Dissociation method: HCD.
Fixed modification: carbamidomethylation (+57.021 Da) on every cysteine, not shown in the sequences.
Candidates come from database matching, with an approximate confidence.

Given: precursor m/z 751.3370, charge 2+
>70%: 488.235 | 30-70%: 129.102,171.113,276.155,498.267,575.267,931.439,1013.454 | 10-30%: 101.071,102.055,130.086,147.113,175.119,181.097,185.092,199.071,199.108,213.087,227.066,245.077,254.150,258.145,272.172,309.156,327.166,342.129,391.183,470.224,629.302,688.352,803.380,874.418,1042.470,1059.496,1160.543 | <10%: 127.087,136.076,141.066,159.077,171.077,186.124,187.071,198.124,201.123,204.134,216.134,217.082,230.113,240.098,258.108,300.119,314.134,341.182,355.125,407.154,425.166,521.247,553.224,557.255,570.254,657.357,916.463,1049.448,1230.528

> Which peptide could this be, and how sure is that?
- EDPTQGADLSPDEK	confident

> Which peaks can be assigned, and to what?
{"imm Q": 101.071, "a1": 102.055, "y1-H2O": 129.102, "y1-NH3": 130.086, "y1": 147.113, "internal AD-CO": 159.077, "internal PT-CO": 171.113, "internal PT-H2O": 181.097, "internal SP": 185.092, "internal AD": 187.071, "internal PT": 199.108, "internal LS": 201.123, "internal DP": 213.087, "a2": 217.082, "b2-H2O": 227.066, "internal TQ": 230.113, "b2": 245.077, "y2-H2O": 258.145, "y2": 276.155, "internal SPD": 300.119, "internal PTQ-H2O": 309.156, "a3": 314.134, "internal PTQ": 327.166, "b3": 342.129, "y3": 391.183, "b4-H2O": 425.166, "y4-H2O": 470.224, "y4": 488.235, "y10-H2O++": 521.247, "b5-H2O": 553.224, "y5-H2O": 557.255, "internal PTQGAD": 570.254, "y5": 575.267, "y12++": 629.302, "y6": 688.352, "y7": 803.380, "y8": 874.418, "y9": 931.439, "y10-NH3": 1042.470, "y10": 1059.496, "y11": 1160.543}

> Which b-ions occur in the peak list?
b2 and b3.